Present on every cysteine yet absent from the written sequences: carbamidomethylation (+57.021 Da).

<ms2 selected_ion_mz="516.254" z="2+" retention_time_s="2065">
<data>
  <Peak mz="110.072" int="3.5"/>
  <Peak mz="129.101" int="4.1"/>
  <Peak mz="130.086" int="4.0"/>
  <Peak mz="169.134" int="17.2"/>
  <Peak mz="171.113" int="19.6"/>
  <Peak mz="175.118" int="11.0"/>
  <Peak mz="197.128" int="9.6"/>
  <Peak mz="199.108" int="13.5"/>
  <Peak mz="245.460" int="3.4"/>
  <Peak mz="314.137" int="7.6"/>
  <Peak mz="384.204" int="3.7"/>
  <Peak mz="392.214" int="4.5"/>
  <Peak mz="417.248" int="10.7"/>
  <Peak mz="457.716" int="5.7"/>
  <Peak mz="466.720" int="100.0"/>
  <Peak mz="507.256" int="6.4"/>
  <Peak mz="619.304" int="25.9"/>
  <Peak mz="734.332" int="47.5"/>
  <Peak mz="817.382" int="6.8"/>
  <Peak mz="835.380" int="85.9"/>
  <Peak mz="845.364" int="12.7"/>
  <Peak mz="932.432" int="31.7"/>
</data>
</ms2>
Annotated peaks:
y_1 +R	175.118
y_3 +IE	417.248
y_5 +SD	619.304
y_6 +D	734.332
y_7 +T	835.380
y_8 +P	932.432
y_8(2+)	466.720
b_2 +VP	197.128
y_8-H2O(2+)	457.716
a_2	169.134
PT-CO internal	171.113
PT internal	199.108
PTD internal	314.137
Candidates, best first:
* VPTDSDIER, 0.99
Molecular formula: C42H70N12O18
Calculated monoisotopic mass: 1030.4931 Da
Intensity explained: 89%
Source protein: Calcium-transporting ATPase (RvY_05571, A0A1D1UYJ8)
Precursor neutral mass: 1030.493 Da
Residues whose order the peaks leave open: S5-D6, I7-E8

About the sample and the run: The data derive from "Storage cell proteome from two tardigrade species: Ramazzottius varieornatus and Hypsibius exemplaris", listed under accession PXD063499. Species listed for the study: Ramazzottius varieornatus and Hypsibius exemplaris. Protease used: trypsin. MS instrument: Orbitrap Exploris 480 | fragmentation: HCD.